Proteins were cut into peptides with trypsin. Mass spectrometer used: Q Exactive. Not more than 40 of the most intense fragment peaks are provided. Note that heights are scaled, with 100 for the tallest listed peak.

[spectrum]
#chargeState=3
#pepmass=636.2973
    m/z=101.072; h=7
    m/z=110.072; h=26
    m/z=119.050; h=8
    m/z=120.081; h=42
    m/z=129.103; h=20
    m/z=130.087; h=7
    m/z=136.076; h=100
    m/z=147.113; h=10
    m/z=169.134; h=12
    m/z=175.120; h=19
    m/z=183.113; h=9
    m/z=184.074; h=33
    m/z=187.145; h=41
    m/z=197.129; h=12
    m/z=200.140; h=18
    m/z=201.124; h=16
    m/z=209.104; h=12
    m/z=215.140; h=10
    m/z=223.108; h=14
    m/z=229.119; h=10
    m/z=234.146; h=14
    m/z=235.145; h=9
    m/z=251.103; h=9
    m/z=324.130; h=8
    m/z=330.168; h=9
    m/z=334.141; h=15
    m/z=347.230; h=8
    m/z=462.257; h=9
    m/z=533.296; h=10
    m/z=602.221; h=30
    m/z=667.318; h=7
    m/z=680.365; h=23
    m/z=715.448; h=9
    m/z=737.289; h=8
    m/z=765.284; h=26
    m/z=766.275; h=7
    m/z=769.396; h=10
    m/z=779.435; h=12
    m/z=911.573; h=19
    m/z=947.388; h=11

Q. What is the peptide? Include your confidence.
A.
1. HADYDYLSYVFADLSK 99%

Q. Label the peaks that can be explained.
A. 110.072 Imm-H | 120.081 Imm-F | 129.103 y1-H2O | 130.087 y1-NH3 | 136.076 Imm-Y | 147.113 y1 | 183.113 int. LS-H2O | 201.124 int. LS | 209.104 b2 | 223.108 int. SY-CO | 229.119 int. DL | 234.146 y2 | 251.103 int. SY | 324.130 b3 | 334.141 int. FAD | 347.230 y3 | 462.257 y4 | 533.296 y5 | 602.221 b5 | 680.365 y6 | 737.289 a6 | 765.284 b6 | 779.435 y7 | 947.388 b8-H2O

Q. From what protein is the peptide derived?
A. Protein HGH1 homolog (NCU08324, Q7SA64), residues 157 to 172.

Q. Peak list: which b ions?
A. b2, b3, b5 and b6.